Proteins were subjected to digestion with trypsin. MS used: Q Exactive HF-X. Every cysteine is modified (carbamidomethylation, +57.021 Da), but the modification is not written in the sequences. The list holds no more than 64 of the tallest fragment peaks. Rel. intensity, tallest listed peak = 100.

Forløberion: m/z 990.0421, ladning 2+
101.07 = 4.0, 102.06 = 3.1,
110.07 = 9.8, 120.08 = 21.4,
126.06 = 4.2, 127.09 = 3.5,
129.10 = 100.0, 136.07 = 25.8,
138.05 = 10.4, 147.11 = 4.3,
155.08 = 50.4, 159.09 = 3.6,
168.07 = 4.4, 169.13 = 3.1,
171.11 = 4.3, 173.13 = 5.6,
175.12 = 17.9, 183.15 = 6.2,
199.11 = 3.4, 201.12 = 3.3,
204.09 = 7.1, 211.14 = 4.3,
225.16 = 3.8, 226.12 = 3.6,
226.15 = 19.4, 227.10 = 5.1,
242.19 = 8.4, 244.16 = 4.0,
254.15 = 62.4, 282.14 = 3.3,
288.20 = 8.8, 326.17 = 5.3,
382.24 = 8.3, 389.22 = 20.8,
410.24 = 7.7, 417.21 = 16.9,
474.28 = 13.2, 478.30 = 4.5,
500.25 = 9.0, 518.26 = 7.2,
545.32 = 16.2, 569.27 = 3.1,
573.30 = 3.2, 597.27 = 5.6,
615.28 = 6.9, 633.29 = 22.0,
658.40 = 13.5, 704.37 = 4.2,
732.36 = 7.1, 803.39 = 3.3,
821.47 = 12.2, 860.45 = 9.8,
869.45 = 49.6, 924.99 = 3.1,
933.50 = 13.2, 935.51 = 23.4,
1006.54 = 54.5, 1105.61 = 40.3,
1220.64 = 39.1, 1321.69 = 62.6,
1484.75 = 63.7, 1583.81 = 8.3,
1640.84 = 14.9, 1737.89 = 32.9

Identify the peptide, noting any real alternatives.
LKPGVYTDVANYLAWIR (confidence 99%)

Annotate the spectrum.
127.09 [int(PG-28)], 136.07 [imm(Y)], 155.08 [int(PG)], 159.09 [imm(W)], 171.11 [int(VA)], 175.12 [y1], 225.16 [b2-17], 226.15 [int(KP)], 242.19 [b2], 254.15 [int(PGV)], 288.20 [y2], 382.24 [int(KPGV)], 417.21 [int(PGVY)], 474.28 [y3], 478.30 [b5-17], 518.26 [int(PGVYT)], 545.32 [y4], 633.29 [int(PGVYTD)], 821.47 [y6], 860.45 [y15-18^2], 869.45 [y15^2], 924.99 [y16-17^2], 933.50 [y16^2], 935.51 [y7], 1006.54 [y8], 1105.61 [y9], 1220.64 [y10], 1321.69 [b12], 1484.75 [y12], 1583.81 [y13], 1640.84 [y14], 1737.89 [y15]